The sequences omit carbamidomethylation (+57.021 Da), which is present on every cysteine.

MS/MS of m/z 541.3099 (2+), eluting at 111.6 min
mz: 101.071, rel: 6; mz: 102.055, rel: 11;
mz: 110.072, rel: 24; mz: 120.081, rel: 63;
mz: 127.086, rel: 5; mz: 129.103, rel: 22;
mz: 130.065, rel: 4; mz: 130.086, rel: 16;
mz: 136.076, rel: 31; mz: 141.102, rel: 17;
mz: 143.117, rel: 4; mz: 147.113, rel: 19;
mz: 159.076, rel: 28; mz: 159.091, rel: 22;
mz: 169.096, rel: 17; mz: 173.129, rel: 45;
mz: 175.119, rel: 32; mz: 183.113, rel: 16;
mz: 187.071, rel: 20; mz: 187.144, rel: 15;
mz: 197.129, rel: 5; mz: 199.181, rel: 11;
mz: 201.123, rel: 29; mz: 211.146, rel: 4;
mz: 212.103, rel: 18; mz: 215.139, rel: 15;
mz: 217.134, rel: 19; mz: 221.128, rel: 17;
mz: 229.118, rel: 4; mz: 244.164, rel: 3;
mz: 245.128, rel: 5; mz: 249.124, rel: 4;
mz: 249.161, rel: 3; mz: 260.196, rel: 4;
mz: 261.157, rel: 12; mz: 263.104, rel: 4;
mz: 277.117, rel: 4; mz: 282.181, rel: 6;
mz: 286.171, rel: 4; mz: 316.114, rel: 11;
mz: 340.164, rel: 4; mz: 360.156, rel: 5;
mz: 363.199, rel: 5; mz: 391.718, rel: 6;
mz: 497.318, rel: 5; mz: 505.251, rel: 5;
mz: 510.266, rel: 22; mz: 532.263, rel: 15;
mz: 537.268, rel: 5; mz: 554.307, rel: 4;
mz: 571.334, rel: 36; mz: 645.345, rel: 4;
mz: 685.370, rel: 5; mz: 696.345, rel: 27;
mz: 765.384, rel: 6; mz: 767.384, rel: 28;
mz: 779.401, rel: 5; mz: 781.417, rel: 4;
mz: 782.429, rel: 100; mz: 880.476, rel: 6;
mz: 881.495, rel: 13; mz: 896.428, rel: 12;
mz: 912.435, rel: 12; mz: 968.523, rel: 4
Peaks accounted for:
782.429 y6
173.129 a2
571.334 y4
175.119 y1
201.123 b2
159.091 Imm-W
183.113 b2-H2O
881.495 y7
391.718 y6^2+
282.181 b3-H2O
685.370 y5
554.307 y4-NH3
968.523 y8
286.171 y4^2+
Leading candidate: LSVPNPWIR [0.99]
PTMs: none | Formula: C51H80N14O12 | Theoretical neutral mass: 1080.6080 Da | Matched intensity: 34% | Cleavages seen: 6 of 8 | Source protein: Pseudokinase FAM20A (FAM20A, Q96MK3) | Position in protein: 353-361 | Precursor neutral mass: 1080.605 Da
Probable second peptide in the scan: DAEAWFTSR (2+, m/z 541.75): b2 187.071, b3 316.114, y3 363.199, y4 510.266, y5 696.345, y6 767.384, y7 896.428

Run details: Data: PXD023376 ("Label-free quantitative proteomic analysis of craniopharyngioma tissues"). Source species: Homo sapiens. Experimental condition: material: tumor tissue; clinical group: papillary craniopharyngioma. The sample was digested using trypsin. Spectra were recorded on Q Exactive Plus using HCD fragmentation.